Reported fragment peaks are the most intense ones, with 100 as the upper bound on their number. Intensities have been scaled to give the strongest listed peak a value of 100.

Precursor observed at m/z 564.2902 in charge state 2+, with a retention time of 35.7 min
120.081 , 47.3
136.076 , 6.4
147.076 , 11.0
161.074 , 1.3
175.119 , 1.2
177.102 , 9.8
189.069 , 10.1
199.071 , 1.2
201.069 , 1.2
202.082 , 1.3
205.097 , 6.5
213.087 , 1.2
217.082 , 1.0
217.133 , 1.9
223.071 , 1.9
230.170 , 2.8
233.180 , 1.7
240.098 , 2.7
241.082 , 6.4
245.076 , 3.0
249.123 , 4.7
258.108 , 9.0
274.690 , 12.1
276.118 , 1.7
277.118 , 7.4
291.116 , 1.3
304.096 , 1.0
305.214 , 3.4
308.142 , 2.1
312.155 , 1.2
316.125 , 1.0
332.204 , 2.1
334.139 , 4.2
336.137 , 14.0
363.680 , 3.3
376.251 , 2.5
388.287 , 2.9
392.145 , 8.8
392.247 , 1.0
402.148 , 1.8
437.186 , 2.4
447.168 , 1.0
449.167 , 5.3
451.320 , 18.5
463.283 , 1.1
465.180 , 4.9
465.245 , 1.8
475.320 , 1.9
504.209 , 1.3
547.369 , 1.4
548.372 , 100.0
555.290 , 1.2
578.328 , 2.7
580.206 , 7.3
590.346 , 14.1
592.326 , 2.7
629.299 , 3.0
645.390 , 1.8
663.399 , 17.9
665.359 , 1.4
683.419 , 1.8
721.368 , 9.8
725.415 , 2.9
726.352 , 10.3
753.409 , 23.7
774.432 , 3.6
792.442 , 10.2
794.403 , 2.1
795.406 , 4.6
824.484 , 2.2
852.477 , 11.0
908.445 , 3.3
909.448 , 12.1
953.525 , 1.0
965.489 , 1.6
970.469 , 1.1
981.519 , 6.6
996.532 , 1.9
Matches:
  MGFEDPK(+304.21) 0.99
PTMs: a TMTpro tag on K7; Molecular formula: C44[13C]7H79N9[15N]2O15S; Theoretical neutral mass: 1126.5653 Da; Precursor mass error: +0.5 ppm; Bonds covered: 6 of 6; Protein: Adenylate cyclase type 5 (Adcy5, P84309); Protein positions: 697-703; Protein's organism: Mus musculus; Residues whose order the peaks leave open: none
Ion assignments:
ion	m/z
imm. F	120.081
a2	161.074
int(GF-CO)	177.102
b2	189.069
int(GF)	205.097
int(DP)	213.087
int(ED-CO)	217.082
int(ED)	245.076
int(FE-CO)	249.123
int(FE)	277.118
intact tag	305.214
a3	308.142
int(GFE)	334.139
b3	336.137
int(FED)	392.145
a4	437.186
b4-H2O	447.168
int(GFED)	449.167
y1	451.320
b4	465.180
y2	548.372
precursor-H2O 2+	555.290
b5	580.206
y3-H2O	645.390
y3	663.399
y4-H2O	774.432
y4	792.442
y6	996.532

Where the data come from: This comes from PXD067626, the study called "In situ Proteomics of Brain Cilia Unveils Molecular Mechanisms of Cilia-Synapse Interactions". organism=Mus musculus. Conditions of this sample: extract: streptavidin-enriched biotinylated proteins; fraction: fraction 2. For digestion, trypsin was used. Fragmentation by HCD.